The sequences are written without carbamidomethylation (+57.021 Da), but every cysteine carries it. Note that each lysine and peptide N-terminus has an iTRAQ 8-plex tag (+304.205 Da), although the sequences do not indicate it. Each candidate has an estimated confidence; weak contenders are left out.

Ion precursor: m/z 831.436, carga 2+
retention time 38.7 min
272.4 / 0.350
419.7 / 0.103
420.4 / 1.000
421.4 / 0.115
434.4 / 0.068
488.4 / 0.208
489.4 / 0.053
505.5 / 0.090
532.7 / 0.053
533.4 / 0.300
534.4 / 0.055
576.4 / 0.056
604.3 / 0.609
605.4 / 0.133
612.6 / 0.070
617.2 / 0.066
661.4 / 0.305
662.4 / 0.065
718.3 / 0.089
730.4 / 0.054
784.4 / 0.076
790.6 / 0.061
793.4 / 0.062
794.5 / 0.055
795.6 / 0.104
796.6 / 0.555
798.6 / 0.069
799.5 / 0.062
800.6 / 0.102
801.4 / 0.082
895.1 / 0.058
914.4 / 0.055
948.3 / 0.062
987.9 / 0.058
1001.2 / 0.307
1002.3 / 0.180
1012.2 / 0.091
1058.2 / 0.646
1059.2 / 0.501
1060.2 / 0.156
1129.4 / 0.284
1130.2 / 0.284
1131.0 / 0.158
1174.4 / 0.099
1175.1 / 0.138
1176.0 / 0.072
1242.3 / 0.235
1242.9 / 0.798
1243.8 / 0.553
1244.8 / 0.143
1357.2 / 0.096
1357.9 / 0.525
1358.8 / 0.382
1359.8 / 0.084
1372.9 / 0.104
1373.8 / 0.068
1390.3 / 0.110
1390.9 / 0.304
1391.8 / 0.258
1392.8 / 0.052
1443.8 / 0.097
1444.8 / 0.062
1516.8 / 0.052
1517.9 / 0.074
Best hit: DLAGPSSLESEPR
Match confidence: 0.99
Other contenders: -
Mods: only the fixed ones; Formula: C63[13C]7H116N19[15N]O26; Calculated mass: 1660.8575 Da; Share of listed intensity explained: 48%; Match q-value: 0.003; Termini: one end was not made by the enzyme; Stretches of unproven order: P5-L8, S10-E11, P12-R13
Identified fragments: y2+ at 272.4; b1+ at 420.4; b1+ M+1 at 421.4; y4+ at 488.4; y4+ M+1 at 489.4; a2+ at 505.5; b2+ at 533.4; b2+ M+1 at 534.4; a3+ at 576.4; b3+ at 604.3; b3+ M+1 at 605.4; y5+ at 617.2; b4+ at 661.4; b4+ M+1 at 662.4; y7-NH3+ at 800.6; y11+ at 1129.4; y12+ at 1242.9; y12+ M+1 at 1243.8; b11-H2O+ at 1372.9; b11-H2O+ M+1 at 1373.8; b11+ at 1390.9; b11+ M+1 at 1391.8

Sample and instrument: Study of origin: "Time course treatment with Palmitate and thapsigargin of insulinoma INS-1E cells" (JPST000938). The sample originates from Rattus rattus. Experimental condition: material: INS-1E insulinoma cells; strain: INS-1E. Proteolysis: trypsin. For these measurements the instrument was LTQ Orbitrap Velos and fragmentation was done by CID. Fragments were measured at unit resolution, so match them within 0.5 m/z.